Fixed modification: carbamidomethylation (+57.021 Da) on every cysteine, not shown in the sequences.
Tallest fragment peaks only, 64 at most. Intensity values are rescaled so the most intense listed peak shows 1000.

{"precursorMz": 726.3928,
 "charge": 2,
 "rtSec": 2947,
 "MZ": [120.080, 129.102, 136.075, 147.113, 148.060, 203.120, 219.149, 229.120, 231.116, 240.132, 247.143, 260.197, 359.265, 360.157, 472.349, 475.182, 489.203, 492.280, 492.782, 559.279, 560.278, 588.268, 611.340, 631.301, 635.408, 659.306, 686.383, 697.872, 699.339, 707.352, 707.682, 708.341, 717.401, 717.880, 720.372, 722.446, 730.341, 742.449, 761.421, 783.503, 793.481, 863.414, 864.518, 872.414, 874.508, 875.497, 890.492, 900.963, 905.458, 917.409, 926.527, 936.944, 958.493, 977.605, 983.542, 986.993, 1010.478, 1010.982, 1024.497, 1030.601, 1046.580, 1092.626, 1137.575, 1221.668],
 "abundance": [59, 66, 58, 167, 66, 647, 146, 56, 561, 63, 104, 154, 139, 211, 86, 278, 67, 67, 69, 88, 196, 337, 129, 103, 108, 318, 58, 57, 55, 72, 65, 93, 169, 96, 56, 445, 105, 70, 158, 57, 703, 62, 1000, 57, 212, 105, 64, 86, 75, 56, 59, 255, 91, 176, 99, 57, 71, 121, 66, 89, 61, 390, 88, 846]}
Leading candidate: MVEDLAASYIVLK - 99%
Modifications: none
Molecular formula: C66H110N14O20S
Calculated mass: 1450.7742 Da
Precursor error: -2.1 ppm
Share of listed intensity explained: 67%
Precursor neutral mass: 1450.771 Da
Peak assignments: y1-H2O (129.10) | imm(Y) (136.08) | y1 (147.11) | a2 (203.12) | internal-VE (229.12) | b2 (231.12) | y2 (260.20) | y3 (359.27) | b3 (360.16) | y4 (472.35) | b4 (475.18) | a5 (560.28) | b5 (588.27) | y11²⁺ (611.34) | y5 (635.41) | b6 (659.31) | prec-NH3²⁺ (717.88) | y6 (722.45) | b7 (730.34) | y7 (793.48) | y8 (864.52) | y9 (977.61) | y10 (1092.63) | y11 (1221.67)

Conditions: Conditions of this sample: run type: standard. Fragmentation: HCD. Sample: chemically synthesised peptides.